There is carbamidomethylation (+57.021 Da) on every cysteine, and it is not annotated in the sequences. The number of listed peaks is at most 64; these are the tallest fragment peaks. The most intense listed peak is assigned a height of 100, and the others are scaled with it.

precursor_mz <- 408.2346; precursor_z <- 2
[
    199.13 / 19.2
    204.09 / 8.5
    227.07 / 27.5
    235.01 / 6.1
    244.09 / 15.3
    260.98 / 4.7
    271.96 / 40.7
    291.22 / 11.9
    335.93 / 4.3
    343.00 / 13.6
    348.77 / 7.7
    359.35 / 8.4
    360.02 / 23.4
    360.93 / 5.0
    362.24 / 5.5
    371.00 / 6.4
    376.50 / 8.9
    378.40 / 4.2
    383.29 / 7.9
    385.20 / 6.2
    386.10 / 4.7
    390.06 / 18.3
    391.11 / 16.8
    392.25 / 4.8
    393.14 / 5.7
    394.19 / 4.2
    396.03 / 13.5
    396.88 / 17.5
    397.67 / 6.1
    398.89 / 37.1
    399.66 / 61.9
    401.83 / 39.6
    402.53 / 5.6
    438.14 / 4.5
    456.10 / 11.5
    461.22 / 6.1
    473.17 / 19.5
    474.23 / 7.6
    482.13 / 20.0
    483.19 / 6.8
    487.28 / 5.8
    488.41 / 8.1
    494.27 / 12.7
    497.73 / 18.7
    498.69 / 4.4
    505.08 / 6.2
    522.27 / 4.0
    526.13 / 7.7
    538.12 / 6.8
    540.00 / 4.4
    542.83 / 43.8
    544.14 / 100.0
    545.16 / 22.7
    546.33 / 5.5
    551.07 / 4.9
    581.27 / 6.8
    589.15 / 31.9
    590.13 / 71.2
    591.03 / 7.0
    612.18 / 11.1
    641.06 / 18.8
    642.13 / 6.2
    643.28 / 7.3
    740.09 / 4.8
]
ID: DGVAIGVGK
Est. probability: 98%
Other contenders: none in contention
PTMs: none
Molecular formula: C35H62N10O12
Precursor mass error: -0.3 ppm
Share of listed intensity explained: 34%
Backbone bonds with an ion: 5 of 8
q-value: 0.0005
Taxon: Ceratopteris richardii
Neutral mass: 814.455 Da
Order not shown by the fragments: D1-G2, G6-V7, G8-K9
Peaks accounted for: 544.14 [y6]; 271.96 [b3]; 398.89 [prec-H2O^2]; 360.02 [y4]; 545.16 [y6 13C]; 473.17 [y5]; 244.09 [a3]; 343.00 [b4]; 456.10 [b5]; 612.18 [b7]; 204.09 [y2]; 474.23 [y5 13C]; 643.28 [y7]; 360.93 [y4 13C]; 438.14 [b5-H2O]

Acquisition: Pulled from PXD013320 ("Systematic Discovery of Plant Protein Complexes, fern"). The origin of the sample is Ceratopteris richardii. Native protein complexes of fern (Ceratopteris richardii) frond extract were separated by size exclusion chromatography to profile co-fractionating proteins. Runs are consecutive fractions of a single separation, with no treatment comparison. The sample: run type: fraction series; material: frond extract; extract: native extract, size exclusion chromatography. The peptides come from proteins digested with trypsin. The mass spectrometer was Orbitrap Fusion. Fragments were measured at unit resolution, so match them within 0.5 m/z.